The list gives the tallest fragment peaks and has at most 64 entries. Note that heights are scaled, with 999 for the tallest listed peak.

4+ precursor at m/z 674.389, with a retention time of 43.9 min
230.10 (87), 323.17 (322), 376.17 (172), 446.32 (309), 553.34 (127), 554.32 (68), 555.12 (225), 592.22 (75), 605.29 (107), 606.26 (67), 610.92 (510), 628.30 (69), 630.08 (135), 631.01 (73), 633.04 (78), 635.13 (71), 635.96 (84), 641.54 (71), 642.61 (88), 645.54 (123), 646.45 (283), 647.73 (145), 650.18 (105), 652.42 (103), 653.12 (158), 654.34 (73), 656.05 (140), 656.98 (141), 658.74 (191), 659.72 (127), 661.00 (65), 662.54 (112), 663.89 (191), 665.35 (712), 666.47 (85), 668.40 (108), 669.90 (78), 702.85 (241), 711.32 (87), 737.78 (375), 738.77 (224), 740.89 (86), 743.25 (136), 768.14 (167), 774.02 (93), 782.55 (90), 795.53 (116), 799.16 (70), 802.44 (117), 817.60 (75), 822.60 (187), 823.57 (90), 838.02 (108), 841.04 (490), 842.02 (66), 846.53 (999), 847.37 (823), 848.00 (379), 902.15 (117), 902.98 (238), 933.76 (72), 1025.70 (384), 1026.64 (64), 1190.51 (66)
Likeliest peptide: [TMT6plex]-YNQLK[TMT6plex]DAIAQAEMDLK[TMT6plex]R (0.99)
Molecular formula: C110[13C]12H203N28[15N]3O34S
Theoretical neutral mass: 2693.5143 Da
Explained intensity: 27%
Backbone bonds with an ion: 8 of 16
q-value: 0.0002
Protein match: Calcium uniporter protein, mitochondrial (MCU, Q8NE86)
Taxon: Homo sapiens
Order not shown by the fragments: Y1-Q3, L4-K5, A7-Q10, M13-D14, L15-K16
What each peak is: 645.54 -> y3, 323.17 -> y3^2, 446.32 -> y5^2, 737.78 -> y11^2, 795.53 -> y12^2, 635.13 -> b3, 553.34 -> b5^2, 802.44 -> b10^2, 838.02 -> b11^2, 902.98 -> b12^2, 1025.70 -> b14^2, 841.04 -> b16^3, 628.30 -> y3-17, 702.85 -> b8^2 or y10^2, 669.90 -> prec-18^4

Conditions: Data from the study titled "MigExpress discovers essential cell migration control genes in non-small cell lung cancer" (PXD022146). Derived from Homo sapiens. The sample: material: cultured cells (cell lysate); medium: RPMI with 10% FBS. Proteins were digested with trypsin. Spectra were recorded on Orbitrap Fusion Lumos using CID fragmentation. Expect fragment mass errors of up to 0.5 m/z.